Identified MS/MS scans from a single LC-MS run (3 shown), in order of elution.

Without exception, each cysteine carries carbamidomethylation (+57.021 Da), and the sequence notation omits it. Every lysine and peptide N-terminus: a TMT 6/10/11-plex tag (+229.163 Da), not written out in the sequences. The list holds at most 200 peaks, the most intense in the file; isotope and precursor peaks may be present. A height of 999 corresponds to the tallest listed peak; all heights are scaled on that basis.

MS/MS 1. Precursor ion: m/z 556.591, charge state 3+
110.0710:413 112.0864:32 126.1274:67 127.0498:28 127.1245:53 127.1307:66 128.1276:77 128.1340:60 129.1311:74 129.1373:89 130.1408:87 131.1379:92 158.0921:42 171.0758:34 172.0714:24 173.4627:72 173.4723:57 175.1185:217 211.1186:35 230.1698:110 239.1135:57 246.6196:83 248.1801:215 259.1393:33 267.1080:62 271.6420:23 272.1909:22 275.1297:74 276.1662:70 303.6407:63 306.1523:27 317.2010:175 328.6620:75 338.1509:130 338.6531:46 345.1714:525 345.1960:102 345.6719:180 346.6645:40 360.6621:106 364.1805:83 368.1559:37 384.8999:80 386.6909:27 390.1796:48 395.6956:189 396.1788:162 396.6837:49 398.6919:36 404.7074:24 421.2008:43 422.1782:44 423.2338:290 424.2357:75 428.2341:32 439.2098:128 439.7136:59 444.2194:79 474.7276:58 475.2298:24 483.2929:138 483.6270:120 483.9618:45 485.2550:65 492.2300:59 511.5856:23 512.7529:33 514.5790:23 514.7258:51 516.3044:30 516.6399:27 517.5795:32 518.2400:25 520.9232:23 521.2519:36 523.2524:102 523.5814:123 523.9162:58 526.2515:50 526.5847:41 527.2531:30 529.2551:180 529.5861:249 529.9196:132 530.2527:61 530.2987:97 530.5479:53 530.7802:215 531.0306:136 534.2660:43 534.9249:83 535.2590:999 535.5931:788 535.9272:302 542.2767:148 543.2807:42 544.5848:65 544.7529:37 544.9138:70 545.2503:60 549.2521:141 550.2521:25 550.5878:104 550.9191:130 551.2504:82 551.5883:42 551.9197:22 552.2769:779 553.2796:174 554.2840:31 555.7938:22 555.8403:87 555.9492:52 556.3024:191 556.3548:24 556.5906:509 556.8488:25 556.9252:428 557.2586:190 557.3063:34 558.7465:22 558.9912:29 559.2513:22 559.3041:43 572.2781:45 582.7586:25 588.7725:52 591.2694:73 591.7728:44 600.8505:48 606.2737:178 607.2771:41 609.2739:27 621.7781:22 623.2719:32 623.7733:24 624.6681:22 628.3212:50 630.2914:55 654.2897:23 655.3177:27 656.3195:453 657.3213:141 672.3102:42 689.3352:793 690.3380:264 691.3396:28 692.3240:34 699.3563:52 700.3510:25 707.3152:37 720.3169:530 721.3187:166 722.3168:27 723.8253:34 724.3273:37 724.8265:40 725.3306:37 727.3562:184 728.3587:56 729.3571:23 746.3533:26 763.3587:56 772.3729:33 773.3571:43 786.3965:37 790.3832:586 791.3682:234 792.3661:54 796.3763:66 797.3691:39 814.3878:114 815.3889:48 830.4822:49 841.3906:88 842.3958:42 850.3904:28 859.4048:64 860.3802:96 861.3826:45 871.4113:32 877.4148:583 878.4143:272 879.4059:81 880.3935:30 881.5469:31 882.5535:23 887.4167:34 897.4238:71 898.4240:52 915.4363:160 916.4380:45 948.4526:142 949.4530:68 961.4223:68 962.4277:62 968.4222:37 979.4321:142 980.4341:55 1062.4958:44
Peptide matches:
* DM(ox)GGNASTHEFTR | 99%
Modified residues: oxidation on M2 | Formula: C65[13C]4H107N20[15N]O25S | Calculated mass: 1666.7572 Da
Peak identities:
110.0710,H immonium
112.0864,R-NH3 immonium
126.1274,reporter ion
127.1245,reporter ion
127.1307,reporter ion
128.1276,reporter ion
128.1340,reporter ion
129.1311,reporter ion
129.1373,reporter ion
130.1408,reporter ion
131.1379,reporter ion
158.0921,y1-NH3+
172.0714,internal GN
175.1185,y1+
211.1186,internal TH-CO
230.1698,whole tag
239.1135,internal TH
259.1393,y2-NH3+
267.1080,internal HE
276.1662,y2+
317.2010,a1+
345.1714,y5++
345.1960,b1+
345.6719,y5++ M+1
368.1559,internal THE
386.6909,y6-H2O++
395.6956,y6++
423.2338,y3+
424.2357,y3+ M+1
428.2341,b2-CH4SO+
439.2098,y7++
439.7136,y7++ M+1
474.7276,y8++
475.2298,y8++ M+1
485.2550,b3-CH4SO+
492.2300,b2+
534.2660,y4-H2O+
535.2590,prec-CH4SO+++
535.5931,prec-CH4SO+++ M+1
535.9272,prec-CH4SO+++ M+2
542.2767,b4-CH4SO+
543.2807,b4-CH4SO+ M+1
549.2521,b3+
550.2521,b3+ M+1
550.5878,prec-H2O+++
550.9191,prec-NH3+++
551.2504,prec-NH3+++ M+1
551.5883,prec-NH3+++ M+2
551.9197,prec-NH3+++ M+3
552.2769,y4+
553.2796,y4+ M+1
554.2840,y4+ M+2
556.5906,prec+++
556.9252,prec+++ M+1
557.2586,prec+++ M+2
558.7465,b9++
559.2513,b9++ M+1
588.7725,y11++
606.2737,b4+
607.2771,b4+ M+1
623.2719,b10++
623.7733,b10++ M+1
656.3195,b5-CH4SO+
657.3213,b5-CH4SO+ M+1
672.3102,y5-NH3+
689.3352,y5+
690.3380,y5+ M+1
691.3396,y5+ M+2
692.3240,a5+
720.3169,b5+
721.3187,b5+ M+1
722.3168,b5+ M+2
727.3562,b6-CH4SO+
728.3587,b6-CH4SO+ M+1
729.3571,b6-CH4SO+ M+2
772.3729,y6-H2O+
790.3832,y6+
814.3878,b7-CH4SO+
815.3889,b7-CH4SO+ M+1
859.4048,y7-H2O+
860.3802,b7-H2O+
861.3826,b7-H2O+ M+1
877.4148,y7+
878.4143,y7+ M+1
915.4363,b8-CH4SO+
916.4380,b8-CH4SO+ M+1
948.4526,y8+
949.4530,y8+ M+1
961.4223,b8-H2O+
962.4277,b8-H2O+ M+1
979.4321,b8+
980.4341,b8+ M+1
1062.4958,y9+

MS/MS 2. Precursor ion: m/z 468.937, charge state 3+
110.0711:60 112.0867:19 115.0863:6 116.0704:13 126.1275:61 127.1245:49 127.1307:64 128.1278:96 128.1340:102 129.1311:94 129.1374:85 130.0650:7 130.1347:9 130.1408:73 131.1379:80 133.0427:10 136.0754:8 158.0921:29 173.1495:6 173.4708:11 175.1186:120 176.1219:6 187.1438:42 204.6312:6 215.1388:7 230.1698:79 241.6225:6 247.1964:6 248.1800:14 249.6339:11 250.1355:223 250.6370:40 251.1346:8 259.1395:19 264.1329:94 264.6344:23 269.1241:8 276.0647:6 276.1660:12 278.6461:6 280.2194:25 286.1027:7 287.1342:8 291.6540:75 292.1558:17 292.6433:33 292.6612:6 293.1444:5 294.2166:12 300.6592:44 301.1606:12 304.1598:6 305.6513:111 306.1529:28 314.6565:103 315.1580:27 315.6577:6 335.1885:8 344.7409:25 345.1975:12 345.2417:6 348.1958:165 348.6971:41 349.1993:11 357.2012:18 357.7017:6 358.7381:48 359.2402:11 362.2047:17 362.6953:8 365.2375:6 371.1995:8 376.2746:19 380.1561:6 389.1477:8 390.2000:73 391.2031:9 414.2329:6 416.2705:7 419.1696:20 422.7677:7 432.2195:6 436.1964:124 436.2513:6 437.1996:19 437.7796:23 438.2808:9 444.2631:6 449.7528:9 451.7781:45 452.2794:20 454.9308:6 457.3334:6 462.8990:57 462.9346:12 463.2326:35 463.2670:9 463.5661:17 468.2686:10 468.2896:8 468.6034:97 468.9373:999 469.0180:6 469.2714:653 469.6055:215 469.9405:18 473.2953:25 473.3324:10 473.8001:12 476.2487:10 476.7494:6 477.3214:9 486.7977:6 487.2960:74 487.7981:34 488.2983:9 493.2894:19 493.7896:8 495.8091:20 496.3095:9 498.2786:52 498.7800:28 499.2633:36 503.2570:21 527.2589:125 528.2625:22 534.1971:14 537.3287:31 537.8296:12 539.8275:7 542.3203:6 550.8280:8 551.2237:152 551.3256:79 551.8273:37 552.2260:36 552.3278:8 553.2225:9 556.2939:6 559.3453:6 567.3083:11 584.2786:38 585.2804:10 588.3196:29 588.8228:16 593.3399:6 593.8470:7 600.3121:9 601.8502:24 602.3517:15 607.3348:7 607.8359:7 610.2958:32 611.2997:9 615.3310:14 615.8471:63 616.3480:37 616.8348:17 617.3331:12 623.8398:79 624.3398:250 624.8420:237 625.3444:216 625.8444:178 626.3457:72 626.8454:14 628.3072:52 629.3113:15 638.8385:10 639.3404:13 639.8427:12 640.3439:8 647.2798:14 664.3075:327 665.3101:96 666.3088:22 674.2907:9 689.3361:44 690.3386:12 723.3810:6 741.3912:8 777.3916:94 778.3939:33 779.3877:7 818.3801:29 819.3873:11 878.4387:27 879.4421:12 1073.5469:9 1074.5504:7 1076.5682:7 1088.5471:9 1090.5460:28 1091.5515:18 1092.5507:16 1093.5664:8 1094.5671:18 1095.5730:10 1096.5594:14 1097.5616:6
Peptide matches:
* KEWAQER | 99%
Modified residues: only the fixed ones | Formula: C57[13C]8H103N15[15N]2O17 | Calculated mass: 1403.7927 Da
Peak identities:
112.0867,R-NH3 immonium
126.1275,reporter ion
127.1245,reporter ion
127.1307,reporter ion
128.1278,reporter ion
128.1340,reporter ion
129.1311,reporter ion
129.1374,reporter ion
130.1347,reporter ion
130.1408,reporter ion
131.1379,reporter ion
158.0921,y1-NH3+
175.1186,y1+
176.1219,y1+ M+1
230.1698,whole tag
287.1342,y2-NH3+
294.2166,b1++
304.1598,y2+
358.7381,b2++
359.2402,b2++ M+1
432.2195,y3+
451.7781,b3++
452.2794,b3++ M+1
462.9346,prec-H2O+++
463.2670,prec-H2O+++ M+1
468.9373,prec+++
469.2714,prec+++ M+1
469.6055,prec+++ M+2
469.9405,prec+++ M+3
487.2960,b4++
487.7981,b4++ M+1
488.2983,b4++ M+2
503.2570,y4+
542.3203,b5-H2O++
551.3256,b5++
551.8273,b5++ M+1
552.3278,b5++ M+2
607.3348,b6-NH3++
607.8359,b6-NH3++ M+1
615.8471,b6++
616.3480,b6++ M+1
689.3361,y5+
690.3386,y5+ M+1
818.3801,y6+
819.3873,y6+ M+1

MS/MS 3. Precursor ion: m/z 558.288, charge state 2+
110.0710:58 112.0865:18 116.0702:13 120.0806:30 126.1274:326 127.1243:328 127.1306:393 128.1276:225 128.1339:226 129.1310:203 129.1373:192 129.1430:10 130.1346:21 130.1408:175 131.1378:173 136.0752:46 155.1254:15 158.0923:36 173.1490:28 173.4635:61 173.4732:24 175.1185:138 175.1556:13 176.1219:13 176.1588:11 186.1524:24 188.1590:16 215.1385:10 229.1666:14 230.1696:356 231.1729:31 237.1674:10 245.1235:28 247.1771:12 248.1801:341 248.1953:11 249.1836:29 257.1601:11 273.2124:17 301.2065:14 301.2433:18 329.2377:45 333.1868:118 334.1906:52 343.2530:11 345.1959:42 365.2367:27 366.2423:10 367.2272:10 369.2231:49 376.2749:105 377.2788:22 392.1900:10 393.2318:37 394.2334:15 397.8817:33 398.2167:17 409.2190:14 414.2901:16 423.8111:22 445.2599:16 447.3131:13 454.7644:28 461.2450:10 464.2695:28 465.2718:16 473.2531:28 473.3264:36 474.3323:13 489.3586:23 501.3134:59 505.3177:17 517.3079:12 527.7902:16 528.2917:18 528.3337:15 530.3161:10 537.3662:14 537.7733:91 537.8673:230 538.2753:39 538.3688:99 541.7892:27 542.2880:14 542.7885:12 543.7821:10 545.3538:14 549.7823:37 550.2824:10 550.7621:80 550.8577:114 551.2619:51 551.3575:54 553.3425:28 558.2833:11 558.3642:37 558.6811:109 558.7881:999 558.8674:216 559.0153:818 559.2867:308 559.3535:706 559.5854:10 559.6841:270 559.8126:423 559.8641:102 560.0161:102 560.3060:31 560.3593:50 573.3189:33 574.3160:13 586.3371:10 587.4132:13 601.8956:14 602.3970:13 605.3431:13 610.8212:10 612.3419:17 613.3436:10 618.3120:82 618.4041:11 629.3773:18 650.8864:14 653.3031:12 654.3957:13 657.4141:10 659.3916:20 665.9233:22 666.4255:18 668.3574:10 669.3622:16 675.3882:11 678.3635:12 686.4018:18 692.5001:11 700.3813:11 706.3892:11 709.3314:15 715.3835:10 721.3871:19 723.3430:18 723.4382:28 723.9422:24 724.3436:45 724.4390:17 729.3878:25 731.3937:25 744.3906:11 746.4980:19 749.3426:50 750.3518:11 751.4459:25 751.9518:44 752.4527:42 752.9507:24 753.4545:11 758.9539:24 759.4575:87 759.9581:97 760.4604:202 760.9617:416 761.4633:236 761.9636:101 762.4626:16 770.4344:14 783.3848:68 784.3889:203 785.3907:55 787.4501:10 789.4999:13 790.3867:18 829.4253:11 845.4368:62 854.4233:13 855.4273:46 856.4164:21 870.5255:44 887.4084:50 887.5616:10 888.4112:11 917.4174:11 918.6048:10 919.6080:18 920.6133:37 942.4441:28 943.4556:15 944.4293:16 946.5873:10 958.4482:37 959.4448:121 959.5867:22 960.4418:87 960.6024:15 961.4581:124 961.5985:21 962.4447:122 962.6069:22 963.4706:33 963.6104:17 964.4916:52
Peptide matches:
* YAFGDASR | 90%
Modified residues: only the fixed ones | Formula: C47[13C]4H75N12[15N]O15 | Calculated mass: 1114.5610 Da
Peak identities:
112.0865,R-NH3 immonium
120.0806,F immonium
126.1274,reporter ion
127.1243,reporter ion
127.1306,reporter ion
128.1276,reporter ion
128.1339,reporter ion
129.1310,reporter ion
129.1373,reporter ion
129.1430,reporter ion
130.1346,reporter ion
130.1408,reporter ion
131.1378,reporter ion
136.0752,Y immonium
158.0923,y1-NH3+
175.1185,y1+
176.1219,y1+ M+1
230.1696,whole tag
231.1729,whole tag M+1
245.1235,y2-NH3+
333.1868,y3+
334.1906,y3+ M+1
365.2367,a1+
366.2423,a1+ M+1
393.2318,b1+
394.2334,b1+ M+1
464.2695,b2+
465.2718,b2+ M+1
558.2833,prec++
668.3574,b4+
723.3430,y7+
783.3848,b5+
854.4233,b6+

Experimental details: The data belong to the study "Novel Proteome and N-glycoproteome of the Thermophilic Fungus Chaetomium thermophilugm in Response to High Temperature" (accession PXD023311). Sample origin: Thermochaetoides thermophila. Sample details: strain: CGMCC 3.17990; material: mycelium; medium: CCM medium; time: 3 days growth; temperature: 30, 50 and 55 °C mixed in one TMT set; fraction: 4. Peptides were produced with trypsin as the protease. Acquisition details: instrument Q Exactive Plus, fragmentation HCD.